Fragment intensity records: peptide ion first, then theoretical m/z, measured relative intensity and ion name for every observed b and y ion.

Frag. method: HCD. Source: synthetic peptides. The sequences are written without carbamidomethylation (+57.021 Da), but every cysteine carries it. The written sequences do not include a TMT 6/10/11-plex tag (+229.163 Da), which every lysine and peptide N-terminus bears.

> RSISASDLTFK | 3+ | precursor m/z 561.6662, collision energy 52
193.64 = 0.28 = b1++
237.16 = 0.25 = b2++
293.70 = 0.06 = b3++
337.21 = 0.25 = b4++
369.24 = 0.38 = y4++
372.73 = 0.09 = b5++
376.28 = 1.00 = y1+
386.27 = 0.20 = b1+
416.25 = 0.14 = b6++
473.30 = 0.08 = b2+
473.76 = 0.60 = b7++
523.34 = 0.48 = y2+
586.39 = 0.04 = b3+
624.39 = 0.18 = y3+
649.36 = 0.01 = y10++
673.42 = 0.07 = b4+
737.48 = 0.02 = y4+
744.46 = 0.04 = b5+
831.49 = 0.04 = b6+
946.52 = 0.16 = b7+

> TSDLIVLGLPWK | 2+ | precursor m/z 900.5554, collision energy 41
331.22 = 0.11 = b1+
376.28 = 0.44 = y1+
418.25 = 0.06 = b2+
533.28 = 1.00 = b3+
562.36 = 0.13 = y2+
646.36 = 0.63 = b4+
659.41 = 0.89 = y3+
759.45 = 0.64 = b5+
772.49 = 0.07 = y4+
829.51 = 0.13 = y5+
858.51 = 0.36 = b6+
942.60 = 0.08 = y6+
971.60 = 0.12 = b7+
1028.62 = 0.21 = b8+
1041.67 = 0.04 = y7+
1141.70 = 0.04 = b9+
1154.75 = 0.01 = y8+

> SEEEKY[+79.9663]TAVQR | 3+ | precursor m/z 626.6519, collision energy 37
175.12 = 1.00 = y1+
303.18 = 0.29 = y2+
317.20 = 0.09 = b1+
402.25 = 0.09 = y3+
446.24 = 0.23 = b2+
473.28 = 0.08 = y4+
531.30 = 0.24 = b5++
574.33 = 0.06 = y5+
575.29 = 0.22 = b3+
587.81 = 0.12 = y7++
652.33 = 0.05 = y8++
652.81 = 0.12 = b6++
703.34 = 0.25 = b7++
704.33 = 0.18 = b4+
716.86 = 0.08 = y9++
738.85 = 0.35 = b8++
788.39 = 0.22 = b9++
852.42 = 0.53 = b10++

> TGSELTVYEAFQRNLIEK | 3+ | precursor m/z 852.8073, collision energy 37
331.22 = 0.41 = b1+
376.28 = 1.00 = y1+
388.24 = 0.13 = b2+
475.27 = 0.11 = b3+
505.32 = 0.68 = y2+
565.35 = 0.11 = y7++
604.31 = 0.56 = b4+
618.40 = 0.44 = y3+
674.40 = 0.85 = y9++
717.40 = 0.43 = b5+
731.49 = 0.26 = y4+
818.45 = 0.49 = b6+
820.45 = 0.18 = y11++
845.53 = 0.44 = y5+
917.51 = 0.56 = b7+
920.51 = 0.19 = y13++
977.05 = 0.24 = y14++
1209.62 = 0.16 = b9+
1280.66 = 0.12 = b10+

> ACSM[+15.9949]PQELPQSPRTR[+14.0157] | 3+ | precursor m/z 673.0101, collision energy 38
189.13 = 0.36 = y1+
272.17 = 0.09 = y4++
290.18 = 0.05 = y2+
301.21 = 0.21 = b1+
315.69 = 0.06 = y5++
379.72 = 0.02 = y6++
428.24 = 0.74 = y7++
461.24 = 0.15 = b2+
484.79 = 1.00 = y8++
543.34 = 0.09 = y4+
548.27 = 0.30 = b3+
613.34 = 0.16 = y10++
630.37 = 0.07 = y5+
661.86 = 0.40 = y11++
695.31 = 0.83 = b4+
758.43 = 0.06 = y6+
855.48 = 0.61 = y7+
968.56 = 0.07 = y8+
1049.46 = 0.11 = b7+
1097.61 = 0.04 = y9+
1162.54 = 0.04 = b8+

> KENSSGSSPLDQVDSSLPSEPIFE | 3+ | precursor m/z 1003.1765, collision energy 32
148.06 = 0.10 = y1+
295.13 = 1.00 = y2+
408.21 = 0.04 = y3+
459.28 = 0.02 = b4++
502.79 = 0.04 = b5++
505.27 = 0.99 = y4+
574.82 = 0.07 = b7++
587.43 = 0.06 = b1+
618.34 = 0.39 = b8++
666.86 = 0.04 = b9++
716.47 = 0.05 = b2+
723.40 = 0.31 = b10++
780.92 = 0.97 = b11++
818.39 = 0.50 = y7+
844.95 = 0.63 = b12++
894.48 = 0.51 = b13++
931.48 = 0.06 = y8+
951.99 = 0.83 = b14++
995.51 = 0.34 = b15++
1004.58 = 0.07 = b5+
1039.03 = 0.47 = b16++
1095.57 = 0.45 = b17++
1148.63 = 0.07 = b7+
1187.61 = 0.05 = b19++
1235.66 = 0.20 = b8+
1252.13 = 0.17 = b20++
1357.20 = 0.05 = b22++
1445.80 = 0.04 = b10+
1560.83 = 0.07 = b11+

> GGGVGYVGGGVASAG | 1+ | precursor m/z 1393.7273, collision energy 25
287.19 = 0.03 = b1+
344.21 = 0.05 = b2+
401.23 = 0.04 = b3+
500.30 = 0.29 = b4+
557.32 = 0.14 = b5+
674.35 = 0.05 = y9+
720.39 = 0.52 = b6+
819.46 = 1.00 = b7+
876.48 = 0.28 = b8+
894.43 = 0.06 = y11+
933.50 = 0.23 = b9+
990.52 = 0.24 = b10+
1050.52 = 0.04 = y13+
1089.59 = 0.73 = b11+
1107.54 = 0.07 = y14+
1160.63 = 0.62 = b12+
1247.66 = 0.40 = b13+
1318.70 = 0.43 = b14+

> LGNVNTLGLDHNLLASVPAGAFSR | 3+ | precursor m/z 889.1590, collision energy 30
175.12 = 0.05 = y1+
343.25 = 0.05 = b1+
409.22 = 0.02 = y3+
514.32 = 0.05 = b3+
537.28 = 0.02 = y5+
608.32 = 0.02 = y6+
613.39 = 0.07 = b4+
682.38 = 0.35 = b11++
705.37 = 0.77 = y7+
720.39 = 0.09 = y14++
727.43 = 0.07 = b5+
739.40 = 1.00 = b12++
795.94 = 0.72 = b13++
804.44 = 0.16 = y8+
828.48 = 0.14 = b6+
852.49 = 0.40 = b14++
862.96 = 0.02 = y17++
888.00 = 0.26 = b15++
891.47 = 0.47 = y9+
931.52 = 0.09 = b16++
941.56 = 0.14 = b7+
962.51 = 0.74 = y10+
981.05 = 0.05 = b17++
998.58 = 0.16 = b8+
1075.59 = 0.60 = y11+
1076.58 = 0.26 = y21++
1111.67 = 0.14 = b9+
1162.11 = 0.02 = y23++
1188.67 = 0.30 = y12+
1226.69 = 0.44 = b10+
1302.72 = 0.28 = y13+
1363.75 = 0.02 = b11+
1439.78 = 0.05 = y14+
1554.80 = 0.05 = y15+
1724.91 = 0.02 = y17+

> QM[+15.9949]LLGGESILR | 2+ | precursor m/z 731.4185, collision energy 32
175.12 = 0.03 = y1+
288.20 = 0.01 = y2+
358.23 = 0.02 = b1+
401.29 = 0.01 = y3+
488.32 = 0.02 = y4+
505.26 = 0.01 = b2+
618.35 = 0.01 = b3+
674.38 = 0.01 = y6+
731.40 = 1.00 = y7+
788.45 = 0.01 = b5+
844.49 = 0.01 = y8+
845.48 = 0.01 = b6+
957.57 = 0.01 = y9+
974.52 = 0.01 = b7+
1061.55 = 0.01 = b8+
1104.61 = 0.01 = y10+
1174.63 = 0.01 = b9+
1287.72 = 0.01 = b10+

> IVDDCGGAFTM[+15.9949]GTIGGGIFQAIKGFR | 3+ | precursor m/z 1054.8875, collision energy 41
175.12 = 0.24 = y1+
322.19 = 0.05 = y2+
343.25 = 0.76 = b1+
379.21 = 0.18 = y3+
442.32 = 0.36 = b2+
557.35 = 0.56 = b3+
598.36 = 0.07 = y8++
672.38 = 0.65 = b4+
711.92 = 0.04 = y11++
736.47 = 0.14 = y4+
740.44 = 0.09 = y12++
796.98 = 0.06 = y13++
849.55 = 0.09 = y5+
889.43 = 0.19 = b6+
920.59 = 0.16 = y6+
946.45 = 0.72 = b7+
1017.49 = 1.00 = b8+
1048.65 = 0.12 = y7+
1164.56 = 0.26 = b9+
1195.71 = 0.22 = y8+
1265.60 = 0.05 = b10+
1365.82 = 0.10 = y10+
1422.84 = 0.14 = y11+
1479.86 = 0.41 = y12+
1592.95 = 0.14 = y13+